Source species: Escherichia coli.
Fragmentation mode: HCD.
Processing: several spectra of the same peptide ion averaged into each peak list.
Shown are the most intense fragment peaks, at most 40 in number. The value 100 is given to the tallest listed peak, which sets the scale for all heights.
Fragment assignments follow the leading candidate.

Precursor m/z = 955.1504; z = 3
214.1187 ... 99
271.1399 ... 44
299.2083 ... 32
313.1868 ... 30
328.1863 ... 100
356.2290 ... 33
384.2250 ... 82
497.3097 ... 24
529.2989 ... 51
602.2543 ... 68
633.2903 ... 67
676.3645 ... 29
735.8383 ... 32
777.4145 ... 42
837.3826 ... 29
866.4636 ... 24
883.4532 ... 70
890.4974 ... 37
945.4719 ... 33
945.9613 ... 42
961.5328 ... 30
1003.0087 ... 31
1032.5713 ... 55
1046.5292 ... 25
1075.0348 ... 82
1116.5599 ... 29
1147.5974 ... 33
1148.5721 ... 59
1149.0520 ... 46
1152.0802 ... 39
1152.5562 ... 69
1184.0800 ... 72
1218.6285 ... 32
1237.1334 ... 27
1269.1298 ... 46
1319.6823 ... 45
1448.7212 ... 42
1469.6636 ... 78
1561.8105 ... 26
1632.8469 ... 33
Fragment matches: y5 at 676.3645; y6 at 777.4145; y7 at 890.4974; y8 at 961.5328; y9 at 1032.5713; y10 at 1147.5974; y11 at 1218.6285; y12 at 1319.6823; y13 at 1448.7212; y14 at 1561.8105; y15 at 1632.8469; y16²⁺ at 866.4636; y19²⁺ at 1003.0087; y20²⁺ at 1046.5292; y21²⁺ at 1075.0348; y23²⁺ at 1184.0800; y25²⁺ at 1269.1298; b3 at 214.1187; b5 at 384.2250; b6 at 497.3097; y23-CH4SO²⁺ at 1152.0802; y25-CH4SO²⁺ at 1237.1334; a5 at 356.2290; int AAIG at 313.1868
Sequence: AAAIGIAM(ox)GSGTDVALETADAALTHNHLR
Conf.: 0.99
Alternatives: none
Share of listed intensity explained: 54%
Cleavages seen: 19 of 28